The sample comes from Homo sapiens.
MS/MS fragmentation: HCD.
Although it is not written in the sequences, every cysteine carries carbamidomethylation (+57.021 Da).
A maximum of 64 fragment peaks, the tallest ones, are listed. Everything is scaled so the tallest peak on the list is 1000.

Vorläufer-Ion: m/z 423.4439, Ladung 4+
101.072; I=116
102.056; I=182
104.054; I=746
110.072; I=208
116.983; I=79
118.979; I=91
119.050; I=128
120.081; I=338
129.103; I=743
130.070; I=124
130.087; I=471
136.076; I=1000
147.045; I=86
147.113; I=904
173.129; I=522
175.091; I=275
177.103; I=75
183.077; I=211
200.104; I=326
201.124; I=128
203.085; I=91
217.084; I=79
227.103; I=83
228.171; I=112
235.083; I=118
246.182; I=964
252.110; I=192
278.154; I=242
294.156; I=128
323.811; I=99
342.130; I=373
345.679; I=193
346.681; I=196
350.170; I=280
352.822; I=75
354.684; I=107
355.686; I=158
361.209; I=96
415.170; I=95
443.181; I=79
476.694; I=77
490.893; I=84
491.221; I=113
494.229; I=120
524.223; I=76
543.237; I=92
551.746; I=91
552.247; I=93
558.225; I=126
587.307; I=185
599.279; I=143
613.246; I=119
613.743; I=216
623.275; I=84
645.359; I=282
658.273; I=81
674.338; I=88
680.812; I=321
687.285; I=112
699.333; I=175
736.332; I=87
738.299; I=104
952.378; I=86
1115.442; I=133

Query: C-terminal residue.
It is lysine (K).

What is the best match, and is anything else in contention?
MAQYN(+0.98)RHDSPEDVK [very strong, 99%]

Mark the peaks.
101.072 [Imm-Q], 102.056 [Imm-E], 104.054 [Imm-M], 110.072 [Imm-H], 129.103 [y1-18], 130.087 [y1-17], 136.076 [Imm-Y], 147.113 [y1], 175.091 [a2], 200.104 [int. AQ], 203.085 [b2], 227.103 [int. PE], 228.171 [y2-18], 246.182 [y2], 294.156 [y5^2+], 342.130 [int. PED], 361.209 [y3], 524.223 [int. N(+0.98)RHD], 587.307 [y5], 599.279 [y10^2+], 674.338 [y6], 680.812 [y11^2+], 736.332 [y12-17^2+]

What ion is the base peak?
The peak at m/z 136.076 comes from Imm-Y, that is, the immonium ion of tyrosine.